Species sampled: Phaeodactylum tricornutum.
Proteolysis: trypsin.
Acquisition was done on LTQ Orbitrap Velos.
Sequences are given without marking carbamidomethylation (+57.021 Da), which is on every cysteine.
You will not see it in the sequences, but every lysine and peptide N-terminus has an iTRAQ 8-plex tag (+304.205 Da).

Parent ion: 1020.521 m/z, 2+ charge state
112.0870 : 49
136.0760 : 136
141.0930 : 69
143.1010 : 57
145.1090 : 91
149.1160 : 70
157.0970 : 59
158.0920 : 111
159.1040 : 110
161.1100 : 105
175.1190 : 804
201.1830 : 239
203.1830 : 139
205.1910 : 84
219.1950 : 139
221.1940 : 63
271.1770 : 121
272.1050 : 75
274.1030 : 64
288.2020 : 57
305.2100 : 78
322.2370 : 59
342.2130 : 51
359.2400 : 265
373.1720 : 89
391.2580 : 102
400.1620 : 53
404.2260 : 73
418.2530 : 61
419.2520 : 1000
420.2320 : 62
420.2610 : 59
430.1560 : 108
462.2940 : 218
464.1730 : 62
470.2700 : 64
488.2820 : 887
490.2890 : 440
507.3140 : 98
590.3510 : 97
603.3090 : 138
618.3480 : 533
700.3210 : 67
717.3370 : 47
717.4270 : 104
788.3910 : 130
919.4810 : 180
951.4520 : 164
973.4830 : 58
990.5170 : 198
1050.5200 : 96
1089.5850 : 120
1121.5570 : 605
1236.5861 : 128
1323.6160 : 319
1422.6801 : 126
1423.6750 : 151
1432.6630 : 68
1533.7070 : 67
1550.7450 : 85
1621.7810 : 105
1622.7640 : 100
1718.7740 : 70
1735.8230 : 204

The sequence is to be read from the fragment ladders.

A neutral mass of 2039.027 Da follows from the precursor at m/z 1020.521 with charge 2+.

From a start of water plus a proton (19.018), the y ions read from the C-terminal end:
y1 175.1190: +156.1012 = R
y2 288.2020: +113.0830 = L/I
y3 359.2400: +71.0380 = A
y4 488.2820: +129.0420 = E
y5 603.3090: +115.0270 = D
y7 788.3910: +185.0820 = possibly A + N, or G + Q (order not shown)
y8 951.4520: +163.0610 = Y
y9 1050.5200: +99.0680 = V
y10 1121.5570: +71.0370 = A
y11 1236.5861: +115.0291 = D
y12 1323.6160: +87.0299 = S
y13 1422.6801: +99.0641 = V
y14 1550.7450: +128.0649 = Q
y15 1621.7810: +71.0360 = A
From: last y ion; to: whole peptide (MH+); difference: 418.25 = N with the terminal +304.21

b series, reading in from the N-terminus, initial value a proton (1.007):
b1 419.2520: +418.2447 = N with the terminal +304.21
b2 490.2890: +71.0370 = A
b3 618.3480: +128.0590 = Q
b? 919.4810: +301.1330 = an unread stretch
b? 990.5170: +71.0360 = A
b? 1089.5850: +99.0680 = V

From these steps alone: NAQVSDAVY[185.0820 Da]DEALR. L stands for leucine or isoleucine, which have the same mass.

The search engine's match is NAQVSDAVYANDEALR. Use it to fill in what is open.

AN accounts for the 185.0820 gap (calc. 185.080).
Whole peptide: calculated 2039.023 Da, measured 2039.027.

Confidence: almost certain
Assigned peaks: b1 at 419.2520, y4 at 488.2820, y1 at 175.1190, y10 at 1121.5570, b3 at 618.3480, b2 at 490.2890, y12 at 1323.6160, y3 at 359.2400, a2 at 462.2940, b14-NH3 at 1735.8230, b7 at 990.5170, b6 at 919.4810, y8 at 951.4520, y13 M+1 at 1423.6750, y5 at 603.3090, Imm-Y at 136.0760, y7 at 788.3910, y11 at 1236.5861, y13 at 1422.6801, y2-NH3 at 271.1770, b8 at 1089.5850, y1-NH3 at 158.0920, internal ANDE at 430.1560, y15 at 1621.7810, a1 at 391.2580, a3 at 590.3510, y9 at 1050.5200, internal VSDA at 373.1720, y14 at 1550.7450, tag ion at 305.2100, y14-NH3 at 1533.7070, y6-NH3 at 700.3210, internal SDA at 274.1030, y4-H2O at 470.2700, b7-NH3 at 973.4830, y2 at 288.2020, y3-NH3 at 342.2130, Imm-R-NH3 at 112.0870